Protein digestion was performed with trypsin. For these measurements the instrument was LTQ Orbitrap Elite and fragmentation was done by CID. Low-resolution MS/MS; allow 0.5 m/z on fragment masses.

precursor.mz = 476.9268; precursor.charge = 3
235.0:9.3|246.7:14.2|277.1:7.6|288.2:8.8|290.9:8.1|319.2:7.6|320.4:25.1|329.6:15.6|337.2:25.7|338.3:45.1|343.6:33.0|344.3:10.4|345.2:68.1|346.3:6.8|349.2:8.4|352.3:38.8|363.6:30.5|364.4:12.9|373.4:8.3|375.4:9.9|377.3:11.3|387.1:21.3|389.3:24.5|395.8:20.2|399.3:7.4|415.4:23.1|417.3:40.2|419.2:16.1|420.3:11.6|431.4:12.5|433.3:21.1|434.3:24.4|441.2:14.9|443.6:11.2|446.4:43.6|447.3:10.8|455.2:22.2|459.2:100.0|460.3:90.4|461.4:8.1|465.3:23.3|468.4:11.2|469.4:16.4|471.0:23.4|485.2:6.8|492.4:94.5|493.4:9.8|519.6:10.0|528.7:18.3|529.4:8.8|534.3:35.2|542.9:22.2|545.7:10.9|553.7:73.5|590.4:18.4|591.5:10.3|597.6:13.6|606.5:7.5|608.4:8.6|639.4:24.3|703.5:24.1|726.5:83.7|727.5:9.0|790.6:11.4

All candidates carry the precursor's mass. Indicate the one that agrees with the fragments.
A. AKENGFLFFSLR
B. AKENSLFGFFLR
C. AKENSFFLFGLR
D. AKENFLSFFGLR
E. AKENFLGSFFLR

D
Compare the matched b and y ions: 6 for A, 8 for B, 9 for C, 18 for D and 10 for E.

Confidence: 0.99
Annotated peaks: 288.2 = y2+; 320.4 = y5++; 345.2 = y3+; 352.3 = b6++; 363.6 = y6++; 395.8 = b7++; 469.4 = b8++; 492.4 = y4+; 493.4 = y4+ 13C; 542.9 = b9++; 590.4 = b5+; 606.5 = y10-H2O++; 639.4 = y5+; 703.5 = b6+; 726.5 = y6+; 727.5 = y6+ 13C; 790.6 = b7+